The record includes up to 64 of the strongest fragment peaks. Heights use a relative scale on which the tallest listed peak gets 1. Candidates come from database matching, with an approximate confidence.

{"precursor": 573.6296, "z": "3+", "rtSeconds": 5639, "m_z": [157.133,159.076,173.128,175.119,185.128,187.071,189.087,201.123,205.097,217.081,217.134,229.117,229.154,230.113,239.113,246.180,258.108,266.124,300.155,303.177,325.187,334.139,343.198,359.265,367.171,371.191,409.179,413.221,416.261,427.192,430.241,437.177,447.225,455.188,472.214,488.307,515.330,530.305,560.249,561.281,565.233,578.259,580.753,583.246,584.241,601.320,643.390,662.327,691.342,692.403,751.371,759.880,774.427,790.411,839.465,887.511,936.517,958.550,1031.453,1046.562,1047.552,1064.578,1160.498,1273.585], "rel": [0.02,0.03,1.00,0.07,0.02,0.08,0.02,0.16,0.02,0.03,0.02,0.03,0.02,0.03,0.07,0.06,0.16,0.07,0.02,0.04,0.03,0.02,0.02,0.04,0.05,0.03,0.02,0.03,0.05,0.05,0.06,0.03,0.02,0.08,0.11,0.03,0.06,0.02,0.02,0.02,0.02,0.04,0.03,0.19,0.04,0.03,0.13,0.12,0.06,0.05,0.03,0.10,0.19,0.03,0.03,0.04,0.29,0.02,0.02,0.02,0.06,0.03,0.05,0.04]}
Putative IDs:
- SISETHQPFGFELVK	0.99
Modifications: none
Formula: C79H119N19O24
Precursor mass error: -0.3 ppm
Share of listed intensity explained: 55%
Source protein: Phosphoadenosine phosphosulfate reductase (SPO2652, Q5LQ44)
Species: Ruegeria pomeroyi
Measured neutral mass: 1717.867 Da
Residues whose order the peaks leave open: S1-I2, S3-T5, G10-F11, V14-K15
Ions assigned:
| m/z | ion |
|---|---|
| 173.13 | a2 |
| 936.52 | y8 |
| 201.12 | b2 |
| 759.88 | y13(2+) |
| 455.19 | SETH internal |
| 266.12 | HQ internal |
| 239.11 | TH internal |
| 1047.55 | y9-NH3 |
| 246.18 | y2 |
| 691.34 | PFGFEL internal |
| 367.17 | THQ internal |
| 692.40 | y6 |
| 578.26 | PFGFE internal |
| 359.27 | y3 |
| 217.08 | SE internal |
| 751.37 | y13-NH3(2+) |
| 488.31 | y4 |
| 601.32 | y10(2+) |
| 1064.58 | y9 |
| 839.47 | y7 |
| 205.10 | FG internal |
| 334.14 | GFE internal |
| 1046.56 | y9-H2O |
| 229.15 | y2-NH3 |
| 447.23 | GFEL internal |
| 189.09 | SE-CO internal |

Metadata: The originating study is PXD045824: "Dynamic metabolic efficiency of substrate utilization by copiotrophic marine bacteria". The study covers Alteromonas macleodii and Ruegeria pomeroyi DSS-3. Cleaved with trypsin. Source instrument: Orbitrap Fusion.